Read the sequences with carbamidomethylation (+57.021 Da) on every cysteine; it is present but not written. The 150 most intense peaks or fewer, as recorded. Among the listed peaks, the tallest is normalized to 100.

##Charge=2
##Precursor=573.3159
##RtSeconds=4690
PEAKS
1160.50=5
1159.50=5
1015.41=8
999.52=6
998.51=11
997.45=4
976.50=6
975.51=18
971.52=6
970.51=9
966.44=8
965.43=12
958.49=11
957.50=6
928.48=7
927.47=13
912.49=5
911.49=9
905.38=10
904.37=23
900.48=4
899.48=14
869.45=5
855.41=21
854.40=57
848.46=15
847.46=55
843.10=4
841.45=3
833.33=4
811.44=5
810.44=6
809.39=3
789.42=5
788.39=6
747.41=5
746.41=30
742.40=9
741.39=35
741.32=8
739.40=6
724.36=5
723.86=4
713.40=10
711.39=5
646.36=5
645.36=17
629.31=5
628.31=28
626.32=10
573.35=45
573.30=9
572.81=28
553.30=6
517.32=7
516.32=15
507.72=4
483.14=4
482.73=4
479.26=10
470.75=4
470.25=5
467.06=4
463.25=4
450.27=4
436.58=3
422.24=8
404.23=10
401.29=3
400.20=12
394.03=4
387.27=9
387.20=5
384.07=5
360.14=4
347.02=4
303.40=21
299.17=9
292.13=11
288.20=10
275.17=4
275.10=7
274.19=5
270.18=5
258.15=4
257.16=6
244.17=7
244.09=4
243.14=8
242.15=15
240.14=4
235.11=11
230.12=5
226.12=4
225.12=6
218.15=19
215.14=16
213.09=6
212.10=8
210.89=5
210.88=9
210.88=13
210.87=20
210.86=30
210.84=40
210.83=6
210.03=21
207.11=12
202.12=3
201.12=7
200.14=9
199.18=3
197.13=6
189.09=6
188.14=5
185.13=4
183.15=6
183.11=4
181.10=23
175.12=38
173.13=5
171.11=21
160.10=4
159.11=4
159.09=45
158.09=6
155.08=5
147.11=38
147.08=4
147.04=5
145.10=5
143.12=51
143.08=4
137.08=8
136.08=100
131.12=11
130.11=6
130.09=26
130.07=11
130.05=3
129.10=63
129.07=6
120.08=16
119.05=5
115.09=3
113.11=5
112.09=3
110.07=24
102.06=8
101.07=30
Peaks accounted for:
y1 +R 175.12
y2 +L 288.20
y3 +V 387.27
y4 +E 516.32
y5 +E 645.36
y6 +T 746.41
y7 +T 847.46
y8 +Q 975.51
b2 +GL 171.11
b3 +Q 299.17
y1-NH3 158.09
y8-H2O 957.50
y8-NH3 958.49
y8-H2O(2+) 479.26
a2 143.12
internal TEE 360.14
immonium Q 101.07
immonium E 102.06
immonium R-NH3 112.09
y4 13C 517.32
y5 13C 646.36
y6 13C 747.41
y7 13C 848.46
Best match: GLQTTEEVLR
P(correct): 0.99
Also possible: none found
Modified residues: none
Molecular formula: C48H84N14O18
Error: +7.4 ppm
Matched intensity: 22%
From protein: Mitochondrial E3 ubiquitin protein ligase 1 (Mul1, Q9VZJ9)
Organism: Drosophila melanogaster

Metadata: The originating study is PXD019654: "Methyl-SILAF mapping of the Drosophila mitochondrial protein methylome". Biological source: Drosophila melanogaster. The enzyme used for digestion was trypsin. Frag. method: HCD.